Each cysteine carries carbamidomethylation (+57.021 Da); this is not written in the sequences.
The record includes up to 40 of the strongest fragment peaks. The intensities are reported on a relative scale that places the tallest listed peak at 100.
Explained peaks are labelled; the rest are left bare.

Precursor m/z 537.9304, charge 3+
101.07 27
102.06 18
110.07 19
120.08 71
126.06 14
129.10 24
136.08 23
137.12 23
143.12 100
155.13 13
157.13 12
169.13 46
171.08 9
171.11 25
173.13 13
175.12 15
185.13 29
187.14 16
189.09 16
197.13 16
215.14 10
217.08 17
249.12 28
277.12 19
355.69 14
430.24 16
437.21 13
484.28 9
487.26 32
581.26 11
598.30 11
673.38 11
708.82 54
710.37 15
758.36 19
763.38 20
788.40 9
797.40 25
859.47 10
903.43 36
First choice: no confident match

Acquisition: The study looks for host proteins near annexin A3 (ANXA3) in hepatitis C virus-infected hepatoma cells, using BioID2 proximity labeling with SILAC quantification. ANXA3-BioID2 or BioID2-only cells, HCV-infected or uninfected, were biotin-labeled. SILAC-labeled Huh7.5 cells, biotin labeling, streptavidin pull-down of mixed light/heavy lysates, SDS-PAGE and in-gel trypsin digestion; nanoAcquity C18 60 min gradient, Q Exactive DDA top15 HCD. Experimental condition: organism: Homo sapiens; hepatitis C virus; strain: Huh7.5; material: cell lysate streptavidin pull-down; extract: biotinylated proteins, streptavidin enrichment, in-gel trypsin digest. The proteins were cleaved with trypsin. The spectra come from Q Exactive, and fragmentation was by HCD.